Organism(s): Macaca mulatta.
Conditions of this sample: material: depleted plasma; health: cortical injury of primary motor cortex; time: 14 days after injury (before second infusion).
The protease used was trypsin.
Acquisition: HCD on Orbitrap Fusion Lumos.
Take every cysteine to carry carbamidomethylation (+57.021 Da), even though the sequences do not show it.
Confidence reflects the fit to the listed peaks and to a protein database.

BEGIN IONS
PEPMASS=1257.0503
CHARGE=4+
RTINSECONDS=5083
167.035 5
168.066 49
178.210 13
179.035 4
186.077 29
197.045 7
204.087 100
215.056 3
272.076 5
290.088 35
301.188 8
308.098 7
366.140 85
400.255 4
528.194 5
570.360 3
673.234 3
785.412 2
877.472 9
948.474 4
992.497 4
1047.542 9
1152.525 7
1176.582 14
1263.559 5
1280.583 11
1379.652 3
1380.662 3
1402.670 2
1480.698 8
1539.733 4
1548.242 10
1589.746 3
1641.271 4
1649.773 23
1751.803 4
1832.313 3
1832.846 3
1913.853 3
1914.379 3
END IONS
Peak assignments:
168.066 HexNAc-2H2O
186.077 HexNAc-H2O
204.087 HexNAc
290.088 NeuGc-H2O
301.188 y3
308.098 NeuGc
366.140 HexHexNAc
400.255 y4
528.194 Hex2HexNAc
570.360 y6
785.412 b7
877.472 y9
948.474 b8
992.497 y10
1047.542 b9
1152.525 y11
1176.582 b10
1263.559 b22^2
1280.583 y12
1379.652 y13
1380.662 y13+i
1402.670 b12
1480.698 y14
1548.242 Y0^2
1649.773 Y1^2
Possible identities:
1. LSVDKNQYVEPEN[Glycan:HexNAc4Hex5NeuGc1]VTVQCDSGYGIVGPK 90%
Molecular formula: C207H330N40O101S; Matched intensity: 87%; Cleavages seen: 14 of 27; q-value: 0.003; Measured neutral mass: 5024.172 Da